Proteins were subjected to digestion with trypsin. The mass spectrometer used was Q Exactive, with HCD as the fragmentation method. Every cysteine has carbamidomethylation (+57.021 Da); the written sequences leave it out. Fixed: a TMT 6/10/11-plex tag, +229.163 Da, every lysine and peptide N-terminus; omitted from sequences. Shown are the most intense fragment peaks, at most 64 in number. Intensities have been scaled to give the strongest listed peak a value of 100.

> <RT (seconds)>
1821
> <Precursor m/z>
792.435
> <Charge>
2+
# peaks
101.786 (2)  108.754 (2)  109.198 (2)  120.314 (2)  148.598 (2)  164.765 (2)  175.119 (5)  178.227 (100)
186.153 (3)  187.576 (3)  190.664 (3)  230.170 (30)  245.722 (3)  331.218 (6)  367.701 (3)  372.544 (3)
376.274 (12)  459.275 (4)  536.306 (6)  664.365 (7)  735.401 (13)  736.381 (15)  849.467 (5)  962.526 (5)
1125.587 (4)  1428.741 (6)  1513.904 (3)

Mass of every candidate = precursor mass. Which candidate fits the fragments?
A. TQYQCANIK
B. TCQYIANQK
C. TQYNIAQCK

The peptide is TQYNIAQCK (C).

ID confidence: 0.99
Annotated peaks: y1 +K (376.274); y2 +C (536.306); y3 +Q (664.365); y4 +A (735.401); y6 +NI (962.526); y7 +Y (1125.587); b1 +T (331.218); b2 +Q (459.275); b4 +YN (736.381); b5 +I (849.467); cleaved tag (230.170)